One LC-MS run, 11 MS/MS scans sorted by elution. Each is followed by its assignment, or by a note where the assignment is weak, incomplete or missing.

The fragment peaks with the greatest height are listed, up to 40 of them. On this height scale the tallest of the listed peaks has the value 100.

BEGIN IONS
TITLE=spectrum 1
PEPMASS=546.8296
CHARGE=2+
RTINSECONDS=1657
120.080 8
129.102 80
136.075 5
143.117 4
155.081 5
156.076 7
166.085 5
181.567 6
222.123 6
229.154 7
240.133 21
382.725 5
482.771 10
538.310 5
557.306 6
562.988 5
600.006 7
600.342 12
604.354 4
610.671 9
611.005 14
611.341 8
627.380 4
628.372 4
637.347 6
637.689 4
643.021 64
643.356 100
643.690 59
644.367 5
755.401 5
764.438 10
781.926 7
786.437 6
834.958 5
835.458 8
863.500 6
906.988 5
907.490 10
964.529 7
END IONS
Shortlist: {"KTVHERIPL": "fairly confident"}
PTMs: none
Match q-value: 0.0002
Source protein: Rap1 GTPase-activating protein 2 (RAP1GAP2, Q684P5)
Residues: 203-211
Organism: Homo sapiens
Fragment matches:
* 229.154 = y2
* 382.725 = y6(2+)
* 538.310 = precursor-NH3(2+)
* 627.380 = y5
* 764.438 = y6
* 863.500 = y7

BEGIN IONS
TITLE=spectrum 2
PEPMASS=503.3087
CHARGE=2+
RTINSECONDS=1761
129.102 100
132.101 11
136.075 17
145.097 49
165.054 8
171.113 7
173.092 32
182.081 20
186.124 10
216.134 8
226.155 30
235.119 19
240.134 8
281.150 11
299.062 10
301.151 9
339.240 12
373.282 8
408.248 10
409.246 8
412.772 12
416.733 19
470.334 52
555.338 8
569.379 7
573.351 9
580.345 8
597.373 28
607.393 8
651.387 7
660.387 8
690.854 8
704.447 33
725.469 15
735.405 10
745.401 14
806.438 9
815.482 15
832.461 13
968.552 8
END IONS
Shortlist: {"KQQLVKVY": "fairly confident"}
PTMs: none
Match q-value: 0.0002
Source protein: Glucose 1,6-bisphosphate synthase (PGM2L1, Q6PCE3)
Residues: 472-479
Organism: Homo sapiens
Fragment matches:
* 136.075 = immonium Y
* 182.081 = y1
* 240.134 = b2-NH3
* 281.150 = y2
* 409.246 = y3
* 412.772 = b7(2+)
* 569.379 = a5
* 580.345 = b5-NH3
* 597.373 = b5
* 725.469 = b6

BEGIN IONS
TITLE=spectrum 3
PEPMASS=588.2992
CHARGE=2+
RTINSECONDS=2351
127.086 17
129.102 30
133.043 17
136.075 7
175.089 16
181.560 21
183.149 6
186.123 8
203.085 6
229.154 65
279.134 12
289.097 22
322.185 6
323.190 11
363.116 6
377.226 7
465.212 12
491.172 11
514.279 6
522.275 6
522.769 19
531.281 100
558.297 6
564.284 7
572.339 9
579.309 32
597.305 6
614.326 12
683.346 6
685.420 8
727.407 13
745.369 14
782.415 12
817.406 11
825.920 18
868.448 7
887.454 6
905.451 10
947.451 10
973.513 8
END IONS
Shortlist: {"AMC(+57.02)QIKSQPL": "confident"}
PTMs: carbamidomethylation on C3
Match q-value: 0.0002
Source protein: Protein transport protein Sec24B (SEC24B, O95487)
Residues: 1101-1110
Organism: Homo sapiens
Fragment matches:
* 133.043 = immonium C(cam)
* 175.089 = a2
* 203.085 = b2
* 229.154 = y2
* 363.116 = b3
* 491.172 = b4
* 572.339 = y5
* 685.420 = y6
* 947.451 = b8
* 973.513 = y8

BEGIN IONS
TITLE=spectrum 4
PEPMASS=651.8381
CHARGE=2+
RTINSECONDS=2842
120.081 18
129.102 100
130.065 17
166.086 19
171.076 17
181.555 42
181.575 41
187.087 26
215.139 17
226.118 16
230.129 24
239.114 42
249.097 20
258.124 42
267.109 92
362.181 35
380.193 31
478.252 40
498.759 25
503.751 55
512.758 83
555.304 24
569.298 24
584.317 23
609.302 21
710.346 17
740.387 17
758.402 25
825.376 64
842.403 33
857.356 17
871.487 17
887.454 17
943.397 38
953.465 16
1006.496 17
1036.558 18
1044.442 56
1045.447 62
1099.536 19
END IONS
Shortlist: {"HELTQTDKALF": "confident"}
PTMs: none
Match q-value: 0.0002
Source protein: C-1-tetrahydrofolate synthase, cytoplasmic (MTHFD1, P11586)
Residues: 466-476
Organism: Homo sapiens
Fragment matches:
* 120.081 = immonium F
* 166.086 = y1
* 215.139 = int LT
* 239.114 = a2
* 249.097 = b2-H2O
* 267.109 = b2
* 362.181 = b3-H2O
* 380.193 = b3
* 503.751 = b9-H2O(2+)
* 512.758 = b9(2+)
* 569.298 = b10(2+)
* 609.302 = b5
* 710.346 = b6
* 825.376 = b7
* 953.465 = b8
* 1006.496 = b9-H2O
* 1036.558 = y9

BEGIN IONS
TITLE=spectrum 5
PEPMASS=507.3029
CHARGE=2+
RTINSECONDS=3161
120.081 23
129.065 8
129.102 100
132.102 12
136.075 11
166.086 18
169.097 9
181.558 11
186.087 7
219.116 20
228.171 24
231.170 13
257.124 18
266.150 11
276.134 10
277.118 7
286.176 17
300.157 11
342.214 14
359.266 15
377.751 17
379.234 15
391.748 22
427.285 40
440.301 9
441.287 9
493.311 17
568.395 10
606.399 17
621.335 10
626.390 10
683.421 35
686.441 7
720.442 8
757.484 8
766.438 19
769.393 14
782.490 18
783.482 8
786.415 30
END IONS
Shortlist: {"AGQAEVVKVL": "fairly confident"}
PTMs: none
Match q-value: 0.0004
Fragment matches:
* 129.065 = b2
* 132.102 = y1
* 231.170 = y2
* 257.124 = b3
* 359.266 = y3
* 686.441 = y6
* 757.484 = y7
Probable co-eluting peptide: KVPPAINQF, 2+, precursor 507.29. Ions: y1 166.086, b2 228.171, b5 493.311, b6 606.399, b7 720.442, y7 786.415

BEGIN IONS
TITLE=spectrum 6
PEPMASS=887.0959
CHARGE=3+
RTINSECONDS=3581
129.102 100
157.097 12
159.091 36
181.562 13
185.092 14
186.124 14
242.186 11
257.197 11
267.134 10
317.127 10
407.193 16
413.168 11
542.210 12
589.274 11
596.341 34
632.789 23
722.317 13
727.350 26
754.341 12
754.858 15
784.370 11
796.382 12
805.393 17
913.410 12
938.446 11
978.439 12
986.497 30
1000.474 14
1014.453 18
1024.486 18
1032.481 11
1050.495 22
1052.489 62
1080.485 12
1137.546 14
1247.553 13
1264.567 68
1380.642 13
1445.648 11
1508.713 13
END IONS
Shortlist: {"(-17.03)-QDIKKPAEDEWGKTPDAM(+15.99)KAAM(+15.99)AL": "tentative"}
Fragment matches:
* 159.091 = immonium W
* 413.168 = int PAED
* 542.210 = int PAEDE
* 596.341 = b5
* 754.858 = b13(2+)
* 796.382 = b14-H2O(2+)
* 805.393 = b14(2+)
* 938.446 = b17-NH3(2+)
* 986.497 = y10-CH4SO
* 1000.474 = y19-CH4SO(2+)
* 1032.481 = y19(2+)
* 1050.495 = y10
* 1137.546 = b10
* 1380.642 = b12
* 1508.713 = b13

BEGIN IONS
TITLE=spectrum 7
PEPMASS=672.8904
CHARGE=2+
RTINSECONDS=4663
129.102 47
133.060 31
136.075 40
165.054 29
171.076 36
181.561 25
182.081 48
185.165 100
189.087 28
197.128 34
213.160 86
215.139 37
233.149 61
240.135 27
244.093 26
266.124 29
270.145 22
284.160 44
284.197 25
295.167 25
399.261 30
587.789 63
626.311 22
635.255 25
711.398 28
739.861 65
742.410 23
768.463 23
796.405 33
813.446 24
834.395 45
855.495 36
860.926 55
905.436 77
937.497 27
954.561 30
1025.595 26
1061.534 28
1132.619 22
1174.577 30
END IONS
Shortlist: {"VLAADKVASVASTL": "confident"}
PTMs: none
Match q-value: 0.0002
Source protein: Isoleucine--tRNA ligase, mitochondrial (IARS2, Q9NSE4)
Residues: 331-344
Organism: Homo sapiens
Fragment matches:
* 185.165 = a2
* 213.160 = b2
* 215.139 = y2-H2O
* 233.149 = y2
* 284.197 = b3
* 768.463 = b8
* 855.495 = b9
* 954.561 = b10
* 1025.595 = b11
* 1132.619 = y12

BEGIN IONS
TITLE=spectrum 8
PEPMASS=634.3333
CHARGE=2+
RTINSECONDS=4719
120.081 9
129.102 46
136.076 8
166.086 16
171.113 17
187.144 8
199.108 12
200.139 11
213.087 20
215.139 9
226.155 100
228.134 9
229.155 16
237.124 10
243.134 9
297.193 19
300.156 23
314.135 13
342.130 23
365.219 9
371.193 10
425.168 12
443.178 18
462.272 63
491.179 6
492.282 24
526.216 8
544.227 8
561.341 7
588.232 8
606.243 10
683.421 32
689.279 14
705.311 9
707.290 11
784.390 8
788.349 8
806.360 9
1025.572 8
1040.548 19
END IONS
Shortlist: {"ADLAIYEPKTF": "fairly confident"}
PTMs: none
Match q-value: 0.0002
Source protein: Large ribosomal subunit protein bL20m (MRPL20, Q9BYC9)
Residues: 103-113
Organism: Homo sapiens
Fragment matches:
* 120.081 = immonium F
* 136.076 = immonium Y
* 166.086 = y1
* 300.156 = b3
* 371.193 = b4
* 492.282 = y4
* 784.390 = y6

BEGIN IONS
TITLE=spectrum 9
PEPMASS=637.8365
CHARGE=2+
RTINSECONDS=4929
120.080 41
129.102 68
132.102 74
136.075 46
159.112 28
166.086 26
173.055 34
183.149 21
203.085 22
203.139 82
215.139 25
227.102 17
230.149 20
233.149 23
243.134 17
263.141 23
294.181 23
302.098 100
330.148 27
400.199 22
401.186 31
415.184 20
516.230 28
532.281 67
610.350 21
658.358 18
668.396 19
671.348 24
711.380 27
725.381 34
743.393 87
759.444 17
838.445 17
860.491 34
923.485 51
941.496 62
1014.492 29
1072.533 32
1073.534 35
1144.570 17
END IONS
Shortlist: {"DGELTKVPTMAL": "confident"}
PTMs: none
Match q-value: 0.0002
Source protein: Glucosamine-6-phosphate deaminase 1 (GNPDA1, P46926)
Residues: 175-186
Organism: Homo sapiens
Fragment matches:
* 132.102 = y1
* 173.055 = b2
* 203.085 = int MA
* 203.139 = y2
* 215.139 = int LT
* 230.149 = int TK
* 243.134 = int EL
* 302.098 = b3
* 330.148 = int PTM
* 401.186 = int PTMA
* 415.184 = b4
* 516.230 = b5
* 532.281 = y5
* 725.381 = b7-H2O
* 743.393 = b7
* 759.444 = y7
* 860.491 = y8
* 923.485 = b9-H2O
* 941.496 = b9
* 1072.533 = b10
* 1073.534 = b10 13C

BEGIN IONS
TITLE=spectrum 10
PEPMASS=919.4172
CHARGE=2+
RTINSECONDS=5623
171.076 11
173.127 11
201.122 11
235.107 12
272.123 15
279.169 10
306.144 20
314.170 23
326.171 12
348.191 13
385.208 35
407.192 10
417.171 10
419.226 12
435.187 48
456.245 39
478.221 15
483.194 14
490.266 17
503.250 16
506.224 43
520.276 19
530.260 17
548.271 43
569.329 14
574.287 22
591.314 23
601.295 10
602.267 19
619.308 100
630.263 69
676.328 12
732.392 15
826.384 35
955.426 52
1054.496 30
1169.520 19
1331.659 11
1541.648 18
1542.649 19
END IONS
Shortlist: {"NSSHGFPVEVDSDTSIF": "fairly confident"}
PTMs: none
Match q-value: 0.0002
Source protein: E3 ubiquitin-protein ligase parkin (PRKN, O60260)
Residues: 8-24
Organism: Homo sapiens
Fragment matches:
* 279.169 = y2
* 326.171 = int PVE
* 348.191 = y3-H2O
* 478.221 = b9(2+)
* 483.194 = b5
* 602.267 = a6
* 630.263 = b6
* 826.384 = b8
* 955.426 = b9
* 1054.496 = b10
* 1169.520 = b11
* 1541.648 = b15-H2O
* 1542.649 = b15-H2O 13C

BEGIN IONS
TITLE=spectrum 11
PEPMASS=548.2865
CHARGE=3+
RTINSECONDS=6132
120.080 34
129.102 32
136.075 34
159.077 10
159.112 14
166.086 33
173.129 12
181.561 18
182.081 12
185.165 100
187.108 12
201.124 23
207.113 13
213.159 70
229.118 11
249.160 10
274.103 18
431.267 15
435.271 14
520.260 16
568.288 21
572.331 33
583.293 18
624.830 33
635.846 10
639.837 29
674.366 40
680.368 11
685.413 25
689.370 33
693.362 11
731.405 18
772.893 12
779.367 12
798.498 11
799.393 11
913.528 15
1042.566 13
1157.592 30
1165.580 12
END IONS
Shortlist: {"VSADIDEDIIHRIF": "confident"}
PTMs: none
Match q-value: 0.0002
Source protein: Receptor-type tyrosine-protein phosphatase T (PTPRT, O14522)
Residues: 1304-1317
Organism: Homo sapiens
Fragment matches:
* 120.080 = immonium F
* 159.112 = a2
* 166.086 = y1
* 187.108 = b2
* 274.103 = int SAD
* 435.271 = y3
* 572.331 = y4
* 635.846 = y10(2+)
* 685.413 = y5
* 693.362 = y11(2+)
* 798.498 = y6
* 913.528 = y7
* 1042.566 = y8
* 1157.592 = y9

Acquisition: Organism: Homo sapiens. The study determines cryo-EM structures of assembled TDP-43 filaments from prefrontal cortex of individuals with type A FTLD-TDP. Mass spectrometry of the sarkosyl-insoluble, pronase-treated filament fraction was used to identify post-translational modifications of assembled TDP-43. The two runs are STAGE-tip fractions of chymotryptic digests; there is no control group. Sarkosyl-insoluble, pronase-treated TDP-43 filaments dissolved in HFIP, reduced, alkylated, chymotrypsin-digested, STAGE-tip fractionated; nanoLC C18 (HSS T3) on Orbitrap Eclipse, DDA HCD MS2. The protein sample was treated with chymotrypsin for digestion. The fragmentation method was HCD, and the measurements were made on Orbitrap Eclipse.